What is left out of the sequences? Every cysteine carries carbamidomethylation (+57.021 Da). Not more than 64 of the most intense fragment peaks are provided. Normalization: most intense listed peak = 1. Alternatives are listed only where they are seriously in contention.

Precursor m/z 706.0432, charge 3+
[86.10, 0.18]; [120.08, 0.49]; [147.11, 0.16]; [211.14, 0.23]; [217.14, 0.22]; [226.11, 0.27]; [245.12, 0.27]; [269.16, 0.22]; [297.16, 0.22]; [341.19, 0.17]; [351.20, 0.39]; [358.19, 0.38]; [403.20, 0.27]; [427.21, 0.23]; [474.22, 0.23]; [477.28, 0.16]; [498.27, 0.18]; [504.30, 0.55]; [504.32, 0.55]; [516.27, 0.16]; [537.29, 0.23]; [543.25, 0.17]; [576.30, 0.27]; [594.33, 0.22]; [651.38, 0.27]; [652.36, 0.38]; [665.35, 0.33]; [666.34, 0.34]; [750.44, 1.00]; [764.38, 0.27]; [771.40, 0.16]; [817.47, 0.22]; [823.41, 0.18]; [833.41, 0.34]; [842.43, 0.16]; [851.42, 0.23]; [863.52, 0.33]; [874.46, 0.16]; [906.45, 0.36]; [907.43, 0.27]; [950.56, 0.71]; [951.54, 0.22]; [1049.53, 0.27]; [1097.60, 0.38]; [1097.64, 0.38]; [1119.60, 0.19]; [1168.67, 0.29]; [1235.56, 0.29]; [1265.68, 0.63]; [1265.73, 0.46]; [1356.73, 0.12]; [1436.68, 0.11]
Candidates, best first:
1. GEPGAAPLSAPAFSLVFPFLK - 99%
PTMs: none; Chemical formula: C103H154N22O26; Monoisotopic mass: 2115.1405 Da; Precursor error: -15.4 ppm; Bonds covered: 10 of 20; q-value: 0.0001; Observed mass: 2115.108 Da
Peak labels: 147.11 y_1, 504.32 y_4, 651.38 y_5, 750.44 y_6, 863.52 y_7, 950.56 y_8, 1097.64 y_9, 1168.67 y_10, 1265.73 y_11, 817.47 y_15^2, 851.42 b_10, 833.41 b_10-H2O, 403.20 PAFS internal, 120.08 imm F

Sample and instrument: Sample origin: Homo sapiens. The sample: strain: 201B7 induced pluripotent stem cell line (passage 32); material: cell lysate tryptic digest. Enzyme: trypsin. What were the spectra measured on? TripleTOF 5600.